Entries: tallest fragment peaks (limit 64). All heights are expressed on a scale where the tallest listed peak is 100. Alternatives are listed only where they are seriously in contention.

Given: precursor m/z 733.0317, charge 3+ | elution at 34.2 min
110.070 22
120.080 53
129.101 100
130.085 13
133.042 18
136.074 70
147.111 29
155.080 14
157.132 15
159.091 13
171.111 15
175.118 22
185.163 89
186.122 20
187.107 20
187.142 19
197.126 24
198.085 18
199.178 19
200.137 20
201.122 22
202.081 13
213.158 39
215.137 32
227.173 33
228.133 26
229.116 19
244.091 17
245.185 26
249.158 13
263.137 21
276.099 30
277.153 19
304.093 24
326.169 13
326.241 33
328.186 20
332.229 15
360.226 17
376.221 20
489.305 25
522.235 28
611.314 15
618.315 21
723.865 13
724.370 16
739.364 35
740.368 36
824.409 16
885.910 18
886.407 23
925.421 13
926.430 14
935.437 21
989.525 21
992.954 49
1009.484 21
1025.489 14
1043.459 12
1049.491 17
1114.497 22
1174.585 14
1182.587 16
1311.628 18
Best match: VLDVC[Carbamidomethyl]DALEKDDYETVGKK - good, 90%
Modified residues: carbamidomethylation on C5; Formula: C94H153N23O35S; Error: +5.1 ppm; Share of listed intensity explained: 39%
Peaks accounted for: 129.101 -> y1-H2O | 130.085 -> y1-NH3 | 133.042 -> Imm-C(cam) | 136.074 -> Imm-Y | 147.111 -> y1 | 185.163 -> a2 | 213.158 -> b2 | 328.186 -> b3 | 332.229 -> y3 | 739.364 -> y13-H2O^2+ | 885.910 -> y15^2+ | 886.407 -> y15^2+ isotope | 926.430 -> y16-H2O^2+ | 935.437 -> y16^2+ | 992.954 -> y17^2+ | 1049.491 -> y18^2+ | 1182.587 -> y10 | 1311.628 -> y11

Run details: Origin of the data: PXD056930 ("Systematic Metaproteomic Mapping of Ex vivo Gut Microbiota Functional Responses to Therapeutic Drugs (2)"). Digest: trypsin. Spectra from Orbitrap Exploris 480, fragmentation method HCD.